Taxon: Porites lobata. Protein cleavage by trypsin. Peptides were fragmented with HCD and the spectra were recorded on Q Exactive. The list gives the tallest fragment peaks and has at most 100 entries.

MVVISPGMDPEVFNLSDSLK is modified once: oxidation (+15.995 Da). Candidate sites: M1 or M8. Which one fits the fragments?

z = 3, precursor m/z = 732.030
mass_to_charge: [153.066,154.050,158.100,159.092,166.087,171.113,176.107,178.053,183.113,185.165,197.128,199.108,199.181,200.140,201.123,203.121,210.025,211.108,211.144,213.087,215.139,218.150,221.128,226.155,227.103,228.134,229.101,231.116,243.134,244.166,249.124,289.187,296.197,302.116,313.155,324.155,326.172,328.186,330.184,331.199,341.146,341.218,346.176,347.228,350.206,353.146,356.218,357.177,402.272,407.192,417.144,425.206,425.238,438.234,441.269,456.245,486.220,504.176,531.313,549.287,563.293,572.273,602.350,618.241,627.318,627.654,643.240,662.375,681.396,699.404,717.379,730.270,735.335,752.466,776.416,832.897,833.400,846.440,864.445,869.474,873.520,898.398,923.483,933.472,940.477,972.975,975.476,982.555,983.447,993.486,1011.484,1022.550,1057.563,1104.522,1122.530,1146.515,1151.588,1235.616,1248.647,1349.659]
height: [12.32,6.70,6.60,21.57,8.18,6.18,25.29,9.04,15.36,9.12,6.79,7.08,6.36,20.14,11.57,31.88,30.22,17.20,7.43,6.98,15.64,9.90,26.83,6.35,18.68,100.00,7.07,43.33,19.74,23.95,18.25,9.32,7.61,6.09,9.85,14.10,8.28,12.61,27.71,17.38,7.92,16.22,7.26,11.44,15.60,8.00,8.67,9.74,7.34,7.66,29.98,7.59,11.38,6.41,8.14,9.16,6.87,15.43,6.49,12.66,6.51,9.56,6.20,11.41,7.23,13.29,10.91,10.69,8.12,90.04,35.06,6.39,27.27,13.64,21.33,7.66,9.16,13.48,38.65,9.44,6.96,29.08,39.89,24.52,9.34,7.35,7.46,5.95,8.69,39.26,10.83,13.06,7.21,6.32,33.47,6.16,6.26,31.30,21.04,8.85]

b2 at 231.116, b3 at 330.184 and y15++ at 832.897 can be matched with the modification on M8, but not with it on M1. The residue carrying it is M8: MVVISPGM(+15.99)DPEVFNLSDSLK.

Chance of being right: 95%
Assigned peaks:
y3	347.228
y5	549.287
y6	662.375
y7	776.416
y8	923.483
y9	1022.550
y10	1151.588
y11	1248.647
y15++	832.897
b2	231.116
b3	330.184
a2	203.121
y15++ isotope	833.400